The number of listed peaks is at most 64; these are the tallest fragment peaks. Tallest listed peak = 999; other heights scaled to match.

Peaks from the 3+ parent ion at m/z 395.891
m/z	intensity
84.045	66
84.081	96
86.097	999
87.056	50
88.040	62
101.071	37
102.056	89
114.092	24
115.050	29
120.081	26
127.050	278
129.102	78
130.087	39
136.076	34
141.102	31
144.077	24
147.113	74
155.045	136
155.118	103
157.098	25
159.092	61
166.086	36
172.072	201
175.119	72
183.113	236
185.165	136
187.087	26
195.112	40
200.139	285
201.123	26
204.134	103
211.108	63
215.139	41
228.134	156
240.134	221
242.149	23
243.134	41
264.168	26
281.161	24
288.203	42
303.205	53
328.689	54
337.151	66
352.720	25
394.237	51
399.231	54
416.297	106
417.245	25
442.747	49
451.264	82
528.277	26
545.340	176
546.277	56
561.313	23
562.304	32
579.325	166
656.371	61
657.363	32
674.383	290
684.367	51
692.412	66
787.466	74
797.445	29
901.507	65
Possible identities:
1. GNINIEELRK | very high
Mods: none
Theoretical neutral mass: 1184.6513 Da
Cleavages seen: 7 of 9
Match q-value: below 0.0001
Neutral mass: 1184.651 Da
Matched peaks:
84.045	66	imm(E-H2O)
84.081	96	imm(K-NH3)
86.097	999	imm(L/I)
87.056	50	imm(N)
88.040	62	?
101.071	37	?
102.056	89	imm(E)
114.092	24	?
115.050	29	?
120.081	26	?
127.050	278	?
129.102	78	y1-H2O
130.087	39	y1-NH3
136.076	34	?
141.102	31	?
144.077	24	a2
147.113	74	y1
155.045	136	b2-NH3
155.118	103	?
157.098	25	?
159.092	61	?
166.086	36	?
172.072	201	b2
175.119	72	?
183.113	236	?
185.165	136	?
187.087	26	?
195.112	40	?
200.139	285	y3-NH3++
201.123	26	?
204.134	103	?
211.108	63	?
215.139	41	internal-IE-CO
228.134	156	internal-NI
240.134	221	?
242.149	23	?
243.134	41	internal-IE
264.168	26	y4-H2O++
281.161	24	?
288.203	42	?
303.205	53	?
328.689	54	y5-H2O++
337.151	66	?
352.720	25	?
394.237	51	y6++
399.231	54	?
416.297	106	y3
417.245	25	?
442.747	49	y7-NH3++
451.264	82	?
528.277	26	internal-EELR
545.340	176	y4
546.277	56	?
561.313	23	?
562.304	32	?
579.325	166	?
656.371	61	y5-H2O
657.363	32	?
674.383	290	y5
684.367	51	?
692.412	66	?
787.466	74	y6
797.445	29	?
901.507	65	y7

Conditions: Taxonomy: Glycine max. Soybean seeds were inoculated with the rhizobacteria Rhizobium sp. SL42, Hydrogenophaga sp. SL48, or both, with or without Bradyrhizobium japonicum, and grown under optimal or 150 mM NaCl conditions. Leaf proteomes were compared between inoculated and control plants to study growth promotion and salt stress responses. Recorded for this sample: material: leaf; setting: growth chamber, vermiculite; time: 28 days after planting. The protein sample was treated with trypsin for digestion. The peptides were measured on Q Exactive HF.